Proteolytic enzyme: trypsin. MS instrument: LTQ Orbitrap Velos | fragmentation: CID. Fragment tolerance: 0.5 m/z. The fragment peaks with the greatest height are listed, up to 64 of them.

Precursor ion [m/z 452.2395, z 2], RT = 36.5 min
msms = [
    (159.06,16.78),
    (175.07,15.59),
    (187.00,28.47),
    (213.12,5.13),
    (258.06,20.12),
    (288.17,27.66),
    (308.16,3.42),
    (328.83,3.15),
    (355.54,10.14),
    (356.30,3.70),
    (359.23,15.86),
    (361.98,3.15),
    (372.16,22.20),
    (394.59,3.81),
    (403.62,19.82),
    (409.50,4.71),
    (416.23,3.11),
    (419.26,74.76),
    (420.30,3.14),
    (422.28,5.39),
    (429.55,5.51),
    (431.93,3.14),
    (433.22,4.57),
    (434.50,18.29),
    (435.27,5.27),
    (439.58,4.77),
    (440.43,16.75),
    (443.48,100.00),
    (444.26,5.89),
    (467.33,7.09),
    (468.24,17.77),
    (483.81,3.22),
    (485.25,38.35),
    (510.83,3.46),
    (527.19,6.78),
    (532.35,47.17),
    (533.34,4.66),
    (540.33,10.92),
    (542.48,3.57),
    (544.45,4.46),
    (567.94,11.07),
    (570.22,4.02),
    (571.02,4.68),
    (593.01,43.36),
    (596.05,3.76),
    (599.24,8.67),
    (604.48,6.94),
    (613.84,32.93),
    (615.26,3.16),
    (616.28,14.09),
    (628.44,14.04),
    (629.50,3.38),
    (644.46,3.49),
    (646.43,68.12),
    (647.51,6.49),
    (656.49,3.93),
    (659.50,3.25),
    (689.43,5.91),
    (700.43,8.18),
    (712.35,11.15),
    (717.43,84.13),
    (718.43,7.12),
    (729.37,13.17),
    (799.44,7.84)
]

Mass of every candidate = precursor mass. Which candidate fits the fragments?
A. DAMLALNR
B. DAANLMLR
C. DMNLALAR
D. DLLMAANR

Answer: B (DAANLMLR).

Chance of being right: 99%
Labelled peaks: 159.06: a2, 175.07: y1, 187.00: b2, 258.06: b3, 288.17: y2, 359.23: y6^2+, 372.16: b4, 419.26: y3, 420.30: y3 isotope, 443.48: p-H2O^2+, 467.33: b5-H2O, 468.24: b5-NH3, 485.25: b5, 532.35: y4, 533.34: y4 isotope, 599.24: b6-NH3, 616.28: b6, 646.43: y5, 647.51: y5 isotope, 700.43: y6-NH3, 712.35: b7-NH3, 717.43: y6, 718.43: y6 isotope, 729.37: b7